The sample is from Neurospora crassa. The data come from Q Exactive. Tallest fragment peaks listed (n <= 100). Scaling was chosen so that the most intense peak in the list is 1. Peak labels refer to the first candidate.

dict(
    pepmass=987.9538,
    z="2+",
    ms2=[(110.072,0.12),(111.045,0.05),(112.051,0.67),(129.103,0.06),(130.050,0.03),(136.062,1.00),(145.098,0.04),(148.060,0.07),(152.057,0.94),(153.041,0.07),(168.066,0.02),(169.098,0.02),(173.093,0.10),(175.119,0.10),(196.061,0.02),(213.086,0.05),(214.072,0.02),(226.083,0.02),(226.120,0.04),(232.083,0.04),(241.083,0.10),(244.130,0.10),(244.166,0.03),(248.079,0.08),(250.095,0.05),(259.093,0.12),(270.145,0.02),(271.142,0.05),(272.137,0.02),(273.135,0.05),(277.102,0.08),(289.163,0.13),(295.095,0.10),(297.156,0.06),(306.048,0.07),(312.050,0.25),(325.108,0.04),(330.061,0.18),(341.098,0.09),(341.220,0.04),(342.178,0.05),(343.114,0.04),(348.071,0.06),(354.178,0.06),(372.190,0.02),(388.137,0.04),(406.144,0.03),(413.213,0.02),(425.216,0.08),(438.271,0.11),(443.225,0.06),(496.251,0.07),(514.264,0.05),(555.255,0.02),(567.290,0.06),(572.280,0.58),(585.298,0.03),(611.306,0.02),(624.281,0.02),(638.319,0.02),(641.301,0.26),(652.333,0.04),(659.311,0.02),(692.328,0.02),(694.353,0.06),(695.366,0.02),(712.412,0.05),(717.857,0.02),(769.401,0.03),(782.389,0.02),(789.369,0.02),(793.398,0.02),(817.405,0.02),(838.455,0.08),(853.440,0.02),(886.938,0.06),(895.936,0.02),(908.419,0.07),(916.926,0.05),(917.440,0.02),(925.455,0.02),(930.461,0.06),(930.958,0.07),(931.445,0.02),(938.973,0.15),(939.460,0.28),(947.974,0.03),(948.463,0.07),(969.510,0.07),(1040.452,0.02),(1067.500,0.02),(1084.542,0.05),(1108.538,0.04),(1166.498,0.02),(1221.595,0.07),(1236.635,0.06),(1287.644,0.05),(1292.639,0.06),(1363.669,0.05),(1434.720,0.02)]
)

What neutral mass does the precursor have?
1973.893 Da, i.e. (m/z − 1.00728) × 2.

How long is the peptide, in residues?
Peptide length = 20 residues.

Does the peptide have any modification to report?
Yes: phosphorylation on S15.

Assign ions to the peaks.
y(1) (175.119), y(2) (289.163), y(5) (572.280), y(9) (1067.500), b(2) (173.093), b(3) (244.130), b(5) (372.190), b(6) (443.225), b(7) (514.264), b(8) (585.298), b(10) (793.398), b(11) (908.419), b(13) (1108.538), b(14) (1236.635), y(2)-NH3 (272.137), y(5)-NH3 (555.255), y(6)-H3PO4 (641.301), y(7)-H3PO4 (769.401), y(9)-H3PO4 (969.510), y(10)-H3PO4 (1084.542), y(11)-H3PO4 (1221.595), y(11)-H3PO4++ (611.306), y(12)-H3PO4 (1292.639), y(13)-H3PO4 (1363.669), y(14)-H3PO4 (1434.720), y(14)-H3PO4++ (717.857), y(17)-H3PO4++ (817.405), b(3)-H2O (226.120), b(4)-H2O (297.156), b(5)-H2O (354.178), b(6)-H2O (425.216), b(7)-H2O (496.251), b(8)-H2O (567.290), b(9)-H2O (638.319), a(2) (145.098), precursor-H3PO4++ (938.973), int(AAAG) (271.142), immonium H (110.072), precursor-H3PO4++ isotope (939.460)

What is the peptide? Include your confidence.
TAAAGAAAAHDSLKS[+79.9663]PGENR
Estimated probability: 99%

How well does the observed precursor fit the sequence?
The m/z calculates to 987.9551, so the error is -1.3 ppm.

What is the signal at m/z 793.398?
m/z 793.398: b(10), the first 10 residues (TAAAGAAAAH), charge 1+.

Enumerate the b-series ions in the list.
b2, b3, b5, b6, b7, b8, b10, b11, b13 and b14.